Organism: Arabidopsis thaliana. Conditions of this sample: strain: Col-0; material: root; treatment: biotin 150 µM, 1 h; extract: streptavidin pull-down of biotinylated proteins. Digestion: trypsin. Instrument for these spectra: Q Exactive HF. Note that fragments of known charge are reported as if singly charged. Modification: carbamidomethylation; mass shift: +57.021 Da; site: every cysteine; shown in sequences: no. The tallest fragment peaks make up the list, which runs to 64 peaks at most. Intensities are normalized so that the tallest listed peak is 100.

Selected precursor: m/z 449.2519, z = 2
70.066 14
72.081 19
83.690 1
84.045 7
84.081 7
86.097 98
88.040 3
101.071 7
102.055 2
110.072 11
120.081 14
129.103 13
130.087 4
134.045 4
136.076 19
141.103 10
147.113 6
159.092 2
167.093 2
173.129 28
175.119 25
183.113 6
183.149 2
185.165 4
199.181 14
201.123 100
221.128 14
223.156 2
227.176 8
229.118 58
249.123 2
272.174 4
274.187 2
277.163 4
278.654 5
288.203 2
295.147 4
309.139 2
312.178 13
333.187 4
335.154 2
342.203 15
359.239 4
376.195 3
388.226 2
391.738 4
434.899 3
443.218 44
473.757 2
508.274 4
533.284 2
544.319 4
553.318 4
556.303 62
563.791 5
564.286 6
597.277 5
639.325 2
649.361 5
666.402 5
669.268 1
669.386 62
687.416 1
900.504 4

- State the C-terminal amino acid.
  Residue: arginine (R).

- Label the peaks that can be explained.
  86.097,imm(L/I)
88.040,a_1
110.072,imm(H)
175.119,y_1
199.181,int(LL-CO)
201.123,a_2
227.176,int(LL)
229.118,b_2
278.654,y_4++
312.178,y_2
342.203,b_3
391.738,y_6++
443.218,y_3
556.303,y_4
669.386,y_5

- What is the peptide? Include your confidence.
  DLLLMHR
Conf.: 99%
Lower-ranked matches: -